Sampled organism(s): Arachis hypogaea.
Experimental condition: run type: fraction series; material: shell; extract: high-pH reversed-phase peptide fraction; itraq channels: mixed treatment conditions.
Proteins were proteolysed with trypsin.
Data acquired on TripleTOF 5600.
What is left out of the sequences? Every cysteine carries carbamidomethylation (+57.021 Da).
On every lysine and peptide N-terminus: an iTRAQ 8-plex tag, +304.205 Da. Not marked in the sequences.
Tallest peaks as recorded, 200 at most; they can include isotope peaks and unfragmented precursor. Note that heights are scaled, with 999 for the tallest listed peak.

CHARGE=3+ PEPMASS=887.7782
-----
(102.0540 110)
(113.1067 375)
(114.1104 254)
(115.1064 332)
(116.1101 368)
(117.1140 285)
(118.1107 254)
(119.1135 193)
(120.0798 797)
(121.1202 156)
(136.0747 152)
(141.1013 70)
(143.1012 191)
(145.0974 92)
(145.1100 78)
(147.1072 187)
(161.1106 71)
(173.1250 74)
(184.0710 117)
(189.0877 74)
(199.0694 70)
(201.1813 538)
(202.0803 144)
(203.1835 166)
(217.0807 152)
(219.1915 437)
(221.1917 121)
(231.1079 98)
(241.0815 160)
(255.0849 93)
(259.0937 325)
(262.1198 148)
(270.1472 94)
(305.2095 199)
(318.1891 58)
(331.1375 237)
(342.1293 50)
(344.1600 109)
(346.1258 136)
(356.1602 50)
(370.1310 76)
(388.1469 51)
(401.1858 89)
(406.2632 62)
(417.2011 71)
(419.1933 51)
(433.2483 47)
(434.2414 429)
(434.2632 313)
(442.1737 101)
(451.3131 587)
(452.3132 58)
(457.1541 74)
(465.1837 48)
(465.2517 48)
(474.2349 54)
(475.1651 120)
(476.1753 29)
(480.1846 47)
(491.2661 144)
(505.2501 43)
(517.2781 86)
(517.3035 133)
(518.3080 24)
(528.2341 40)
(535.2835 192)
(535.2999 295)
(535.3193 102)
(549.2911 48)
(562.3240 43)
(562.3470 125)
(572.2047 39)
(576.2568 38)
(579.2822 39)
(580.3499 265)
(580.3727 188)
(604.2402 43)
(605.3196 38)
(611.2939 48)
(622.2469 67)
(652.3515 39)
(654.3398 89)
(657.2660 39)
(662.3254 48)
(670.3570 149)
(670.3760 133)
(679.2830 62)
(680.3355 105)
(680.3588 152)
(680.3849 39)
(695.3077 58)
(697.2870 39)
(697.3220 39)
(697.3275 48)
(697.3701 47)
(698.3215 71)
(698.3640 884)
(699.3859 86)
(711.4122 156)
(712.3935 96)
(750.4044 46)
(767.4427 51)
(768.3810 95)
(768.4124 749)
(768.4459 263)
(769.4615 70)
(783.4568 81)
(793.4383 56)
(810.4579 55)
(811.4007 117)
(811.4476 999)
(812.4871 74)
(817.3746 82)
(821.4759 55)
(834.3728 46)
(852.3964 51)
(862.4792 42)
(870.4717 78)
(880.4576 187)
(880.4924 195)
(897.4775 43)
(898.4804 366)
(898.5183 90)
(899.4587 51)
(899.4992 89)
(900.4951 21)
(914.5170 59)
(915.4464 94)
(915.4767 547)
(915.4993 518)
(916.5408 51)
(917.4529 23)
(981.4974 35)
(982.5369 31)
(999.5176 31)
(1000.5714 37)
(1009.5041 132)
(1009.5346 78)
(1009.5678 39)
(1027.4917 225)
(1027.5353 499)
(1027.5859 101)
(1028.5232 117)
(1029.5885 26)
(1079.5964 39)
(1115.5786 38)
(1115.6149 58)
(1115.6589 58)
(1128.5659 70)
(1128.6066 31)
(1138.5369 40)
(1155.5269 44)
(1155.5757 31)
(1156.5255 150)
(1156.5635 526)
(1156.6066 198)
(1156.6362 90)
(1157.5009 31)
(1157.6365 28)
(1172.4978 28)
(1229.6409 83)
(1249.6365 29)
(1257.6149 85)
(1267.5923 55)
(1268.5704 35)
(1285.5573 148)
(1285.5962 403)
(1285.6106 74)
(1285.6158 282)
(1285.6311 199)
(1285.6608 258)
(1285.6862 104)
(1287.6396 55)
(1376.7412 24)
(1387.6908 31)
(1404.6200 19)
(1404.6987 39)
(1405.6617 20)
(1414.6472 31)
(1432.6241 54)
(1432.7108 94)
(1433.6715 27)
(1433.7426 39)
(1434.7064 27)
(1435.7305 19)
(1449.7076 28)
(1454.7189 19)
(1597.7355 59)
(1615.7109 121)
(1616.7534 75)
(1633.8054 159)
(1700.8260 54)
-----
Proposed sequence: ETYLSEEEFNSIFGMEK, 0.99
Modified residues: only the fixed ones
Elemental formula: C105[13C]14H181N25[15N]2O39S
Calculated mass: 2660.3141 Da
Error: -0.5 ppm
Share of listed intensity explained: 43%
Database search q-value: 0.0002
Fragment ions:
- 451.3131: y1
- 580.3499: y2
- 711.4122: y3
- 768.4124: y4
- 915.4993: y5
- 1115.6149: y7
- 1229.6409: y8
- 1376.7412: y9
- 434.2632: b1
- 535.2999: b2
- 698.3640: b3
- 811.4476: b4
- 898.4804: b5
- 1027.5353: b6
- 1156.5635: b7
- 1285.6106: b8
- 562.3470: y2-H2O
- 750.4044: y4-H2O
- 897.4775: y5-H2O
- 549.2911: y7-H2O^2
- 680.3588: b3-H2O
- 793.4383: b4-H2O
- 880.4576: b5-H2O
- 1009.5041: b6-H2O
- 1138.5369: b7-H2O
- 1267.5923: b8-H2O
- 1414.6472: b9-H2O
- 1615.7109: b11-H2O
- 1616.7534: b11-NH3
- 406.2632: a1
- 670.3760: a3
- 783.4568: a4
- 1128.5659: a7
- 1257.6149: a8
- 346.1258: internal SEE
- 475.1651: internal SEEE
- 102.0540: imm E
- 136.0747: imm Y
- 305.2095: cleaved tag
- 113.1067: tag reporter
- 114.1104: tag reporter
- 115.1064: tag reporter
- 116.1101: tag reporter
- 117.1140: tag reporter
- 118.1107: tag reporter
- 119.1135: tag reporter
- 121.1202: tag reporter
- 452.3132: y1 M+1